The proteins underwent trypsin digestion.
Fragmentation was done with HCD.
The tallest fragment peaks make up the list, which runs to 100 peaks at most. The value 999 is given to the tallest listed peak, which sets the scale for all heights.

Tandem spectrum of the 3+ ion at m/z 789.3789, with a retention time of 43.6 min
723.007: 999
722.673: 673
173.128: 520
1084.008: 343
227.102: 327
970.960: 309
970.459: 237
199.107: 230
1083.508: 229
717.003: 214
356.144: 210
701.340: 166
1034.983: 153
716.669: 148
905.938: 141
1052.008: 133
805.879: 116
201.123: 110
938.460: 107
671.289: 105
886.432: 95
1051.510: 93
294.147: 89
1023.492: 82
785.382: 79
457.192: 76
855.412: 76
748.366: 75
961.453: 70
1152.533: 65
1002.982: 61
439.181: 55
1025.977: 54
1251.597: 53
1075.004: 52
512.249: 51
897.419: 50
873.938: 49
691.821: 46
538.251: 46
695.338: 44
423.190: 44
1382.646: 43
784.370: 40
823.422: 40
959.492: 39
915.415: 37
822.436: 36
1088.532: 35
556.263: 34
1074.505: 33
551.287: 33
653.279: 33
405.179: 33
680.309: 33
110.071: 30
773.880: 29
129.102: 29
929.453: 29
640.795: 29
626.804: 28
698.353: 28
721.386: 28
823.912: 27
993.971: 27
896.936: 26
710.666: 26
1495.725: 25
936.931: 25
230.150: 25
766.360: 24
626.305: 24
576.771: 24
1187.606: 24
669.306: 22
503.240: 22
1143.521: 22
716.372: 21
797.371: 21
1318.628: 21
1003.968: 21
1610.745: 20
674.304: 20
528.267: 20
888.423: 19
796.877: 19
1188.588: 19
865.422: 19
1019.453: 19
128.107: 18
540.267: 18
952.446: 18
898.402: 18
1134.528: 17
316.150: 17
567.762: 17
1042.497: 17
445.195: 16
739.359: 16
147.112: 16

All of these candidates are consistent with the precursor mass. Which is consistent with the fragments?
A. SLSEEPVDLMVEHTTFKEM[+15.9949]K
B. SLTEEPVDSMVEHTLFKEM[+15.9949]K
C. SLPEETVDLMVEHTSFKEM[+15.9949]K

Option C. In terms of matched b and y ions, the counts are 9 for A, 12 for B and 26 for C.

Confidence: 0.99
Fragment annotation: y1+ 147.112, y2+ 294.147, y3+ 423.190, y4+ 551.287, y5+ 698.353, y6+ 785.382, y7+ 886.432, y8+ 1023.492, y8++ 512.249, y9+ 1152.533, y9++ 576.771, y10+ 1251.597, y10++ 626.305, y11+ 1382.646, y11++ 691.821, y12+ 1495.725, y12++ 748.366, y13+ 1610.745, y13++ 805.879, y14++ 855.412, y15++ 905.938, y16++ 970.459, y17++ 1034.983, y18++ 1083.508, y18+++ 722.673, b2+ 201.123, b5+ 556.263, y1-H2O+ 129.102, y2-CH4SO+ 230.150, y3-H2O+ 405.179, y6-CH4SO+ 721.386, y7-CH4SO+ 822.436, y8-CH4SO+ 959.492, y8-H2O++ 503.240, y9-CH4SO+ 1088.532, y9-H2O+ 1134.528, y9-H2O++ 567.762, y10-CH4SO+ 1187.606, y12-CH4SO++ 716.372, y12-H2O++ 739.359, y13-CH4SO++ 773.880, y13-H2O++ 796.877, y13-NH3++ 797.371, y15-CH4SO++ 873.938, y15-H2O++ 896.936, y15-NH3++ 897.419, y16-CH4SO++ 938.460, y16-H2O++ 961.453, y17-CH4SO++ 1002.982, y17-H2O++ 1025.977, y18-CH4SO++ 1051.510, y18-H2O++ 1074.505, b5-H2O+ 538.251, a2+ 173.128, a5+ 528.267, int(TVD) 316.150, int(PEE) 356.144, int(ETVD) 445.195, int(PEET) 457.192, int(PEETVD) 671.289, H immonium 110.071, y10++ isotope 626.804, y18+++ isotope 723.007, y16++ isotope 970.960, y18-CH4SO++ isotope 1052.008, y18-H2O++ isotope 1075.004, y18++ isotope 1084.008